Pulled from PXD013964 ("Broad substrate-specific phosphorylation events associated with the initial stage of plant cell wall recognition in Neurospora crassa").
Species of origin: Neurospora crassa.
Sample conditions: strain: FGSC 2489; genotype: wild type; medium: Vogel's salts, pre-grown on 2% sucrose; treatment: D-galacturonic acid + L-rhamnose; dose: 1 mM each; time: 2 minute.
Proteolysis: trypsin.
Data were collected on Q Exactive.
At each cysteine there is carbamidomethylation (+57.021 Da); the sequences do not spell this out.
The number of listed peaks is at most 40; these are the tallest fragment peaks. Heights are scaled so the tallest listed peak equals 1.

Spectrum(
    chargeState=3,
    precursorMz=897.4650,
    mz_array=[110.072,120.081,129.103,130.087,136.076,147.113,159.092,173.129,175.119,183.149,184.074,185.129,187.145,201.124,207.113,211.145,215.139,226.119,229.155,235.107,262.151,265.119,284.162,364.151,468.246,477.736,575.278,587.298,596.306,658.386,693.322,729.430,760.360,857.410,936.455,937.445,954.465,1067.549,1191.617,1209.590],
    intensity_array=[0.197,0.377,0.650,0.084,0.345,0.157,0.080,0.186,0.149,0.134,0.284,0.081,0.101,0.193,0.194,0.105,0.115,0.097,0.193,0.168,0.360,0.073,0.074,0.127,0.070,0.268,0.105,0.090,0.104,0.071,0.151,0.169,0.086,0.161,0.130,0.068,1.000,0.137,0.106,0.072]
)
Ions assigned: 175.119 (y(1)), 262.151 (y(2)), 575.278 (y(5)), 760.360 (y(7)), 857.410 (y(8)), 954.465 (y(9)), 477.736 (y(9)++), 1067.549 (y(10)), 235.107 (b(2)), 364.151 (b(3)), 936.455 (y(9)-H2O), 937.445 (y(9)-NH3), 596.306 (b(11)-H2O++), 207.113 (a(2)), 173.129 (internal IS-CO), 183.149 (internal PL-CO), 187.145 (internal TI-CO), 201.124 (internal IS), 211.145 (internal PL), 215.139 (internal TI), 226.119 (internal QP), 120.081 (F immonium)
Assignment: SFEATKPLFSTISTLLPPGQPTDSR
Estimated probability: 90%
Modified residues: none
Mass error: -8.6 ppm
Intensity explained: 60%
Backbone bonds with an ion: 9 of 24
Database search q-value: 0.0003
Protein: eIF-2-alpha kinase activator GCN1 (NCU05803, Q7S5P0)
Taxon: Neurospora crassa
Observed mass: 2689.373 Da